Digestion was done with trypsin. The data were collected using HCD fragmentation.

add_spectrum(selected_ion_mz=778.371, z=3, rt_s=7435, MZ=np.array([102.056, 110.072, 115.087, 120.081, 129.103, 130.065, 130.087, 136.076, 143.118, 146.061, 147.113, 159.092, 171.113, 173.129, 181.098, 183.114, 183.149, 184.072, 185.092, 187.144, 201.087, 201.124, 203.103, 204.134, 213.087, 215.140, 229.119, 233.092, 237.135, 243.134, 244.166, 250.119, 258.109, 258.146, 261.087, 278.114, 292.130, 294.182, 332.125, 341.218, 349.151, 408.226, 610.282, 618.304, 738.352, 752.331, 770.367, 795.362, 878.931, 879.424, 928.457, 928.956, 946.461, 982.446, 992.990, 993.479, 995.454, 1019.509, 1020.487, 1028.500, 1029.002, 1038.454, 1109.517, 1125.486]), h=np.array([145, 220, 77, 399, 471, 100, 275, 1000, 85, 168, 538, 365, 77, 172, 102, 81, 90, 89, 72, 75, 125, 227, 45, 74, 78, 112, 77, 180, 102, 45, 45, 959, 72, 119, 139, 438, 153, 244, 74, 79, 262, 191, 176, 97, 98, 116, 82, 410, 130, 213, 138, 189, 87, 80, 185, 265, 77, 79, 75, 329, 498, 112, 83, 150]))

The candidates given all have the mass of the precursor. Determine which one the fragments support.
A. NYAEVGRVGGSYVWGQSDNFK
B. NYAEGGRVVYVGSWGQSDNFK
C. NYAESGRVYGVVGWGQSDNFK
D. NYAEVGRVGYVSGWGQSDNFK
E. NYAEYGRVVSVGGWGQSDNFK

Option D. Matched b and y fragment ions: 13 for A, 14 for B, 12 for C, 16 for D and 12 for E.

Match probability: 99%
Peak assignments: 147.113 -> y1 | 294.182 -> y2 | 408.226 -> y3 | 610.282 -> y5 | 738.352 -> y6 | 795.362 -> y7 | 1038.454 -> y9 | 1125.486 -> y10 | 878.931 -> y16 2+ | 928.457 -> y17 2+ | 992.990 -> y18 2+ | 1028.500 -> y19 2+ | 278.114 -> b2 | 349.151 -> b3 | 946.461 -> b9 | 1109.517 -> b10 | 129.103 -> y1-H2O | 130.087 -> y1-NH3 | 1019.509 -> y19-H2O 2+ | 261.087 -> b2-NH3 | 332.125 -> b3-NH3 | 250.119 -> a2 | 201.087 -> int(AE) | 201.124 -> int(EV-CO) | 229.119 -> int(EV) | 102.056 -> imm. E | 120.081 -> imm. F | 136.076 -> imm. Y | 159.092 -> imm. W | 928.956 -> y17 2+ M+1 | 1029.002 -> y19 2+ M+1